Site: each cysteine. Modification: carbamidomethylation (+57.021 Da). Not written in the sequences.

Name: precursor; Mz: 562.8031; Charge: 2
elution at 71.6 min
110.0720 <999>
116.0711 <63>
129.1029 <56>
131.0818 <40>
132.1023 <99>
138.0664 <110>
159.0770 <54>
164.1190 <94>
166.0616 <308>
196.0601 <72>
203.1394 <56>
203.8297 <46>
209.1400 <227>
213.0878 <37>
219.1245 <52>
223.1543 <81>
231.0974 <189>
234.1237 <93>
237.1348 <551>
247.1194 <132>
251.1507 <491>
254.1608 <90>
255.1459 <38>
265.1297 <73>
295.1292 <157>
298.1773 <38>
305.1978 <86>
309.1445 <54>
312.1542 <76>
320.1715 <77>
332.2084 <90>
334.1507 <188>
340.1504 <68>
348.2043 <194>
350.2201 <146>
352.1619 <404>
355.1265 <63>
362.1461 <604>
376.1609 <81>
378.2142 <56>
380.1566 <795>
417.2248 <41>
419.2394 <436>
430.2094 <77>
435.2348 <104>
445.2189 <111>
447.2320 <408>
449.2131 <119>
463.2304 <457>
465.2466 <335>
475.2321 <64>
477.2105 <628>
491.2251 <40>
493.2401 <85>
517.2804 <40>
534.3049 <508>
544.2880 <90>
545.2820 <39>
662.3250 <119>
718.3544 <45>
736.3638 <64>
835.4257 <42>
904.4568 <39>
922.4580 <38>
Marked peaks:
- 132.1023: y1
- 736.3638: b7
- 203.1394: y2
- 718.3544: b7-H2O
- 835.4257: b8
- 904.4568: b9-H2O
- 255.1459: b3-H2O
- 922.4580: b9
Sequence: KGSSFQTVSAL [55%]

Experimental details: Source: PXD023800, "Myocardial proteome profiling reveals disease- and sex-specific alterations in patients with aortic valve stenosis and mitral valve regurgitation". Taxonomy: Homo sapiens. Digestion protease: trypsin. The technique used to fragment the peptides was HCD.